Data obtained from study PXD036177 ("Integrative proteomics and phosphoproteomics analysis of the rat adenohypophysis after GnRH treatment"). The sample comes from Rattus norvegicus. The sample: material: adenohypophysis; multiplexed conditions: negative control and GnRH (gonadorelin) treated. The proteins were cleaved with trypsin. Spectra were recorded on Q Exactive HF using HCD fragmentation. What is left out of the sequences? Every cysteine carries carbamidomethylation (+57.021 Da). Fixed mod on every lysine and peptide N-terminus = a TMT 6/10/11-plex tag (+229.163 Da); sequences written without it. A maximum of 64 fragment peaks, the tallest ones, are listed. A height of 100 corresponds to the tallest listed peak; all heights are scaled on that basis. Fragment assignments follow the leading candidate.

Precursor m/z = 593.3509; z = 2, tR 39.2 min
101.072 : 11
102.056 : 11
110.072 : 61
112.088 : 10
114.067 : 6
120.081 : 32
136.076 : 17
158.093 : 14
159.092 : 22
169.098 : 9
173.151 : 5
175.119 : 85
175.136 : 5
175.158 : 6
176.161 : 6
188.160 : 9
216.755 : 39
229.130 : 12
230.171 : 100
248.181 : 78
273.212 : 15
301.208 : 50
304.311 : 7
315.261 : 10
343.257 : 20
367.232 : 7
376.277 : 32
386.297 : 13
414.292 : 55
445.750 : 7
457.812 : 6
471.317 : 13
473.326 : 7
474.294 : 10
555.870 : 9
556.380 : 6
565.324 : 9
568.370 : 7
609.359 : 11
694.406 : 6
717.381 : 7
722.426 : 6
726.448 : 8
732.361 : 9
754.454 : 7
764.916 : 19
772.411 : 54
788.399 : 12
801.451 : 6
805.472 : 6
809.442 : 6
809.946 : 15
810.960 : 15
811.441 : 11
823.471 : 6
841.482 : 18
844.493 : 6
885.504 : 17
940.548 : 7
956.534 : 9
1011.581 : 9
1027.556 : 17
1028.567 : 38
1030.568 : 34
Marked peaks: y1 +R (175.119) | y7 (772.411) | y8 +L (885.504) | b1 +A (301.208) | b2 +L (414.292) | b4 +PG (568.370) | b5 +W (754.454) | b6 +S (841.482) | b7 +V (940.548) | b8 +A (1011.581) | y1-NH3 (158.093) | y2-NH3 (229.130) | b6-H2O (823.471) | a1 (273.212) | a2 (386.297) | a5 (726.448) | Imm-R-NH3 (112.088) | Imm-W (159.092) | tag ion (230.171)
Hits:
- ALPGWSVAR (firm)
Modified residues: only the fixed ones
Share of listed intensity explained: 43%
Backbone bonds with an ion: 7 of 8
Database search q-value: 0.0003
Protein: Putative GTP-binding protein 6 (Gtpbp6, A0A8I5ZU18)
Position in protein: 138-146
Taxon: Rattus norvegicus
Precursor neutral mass: 1184.687 Da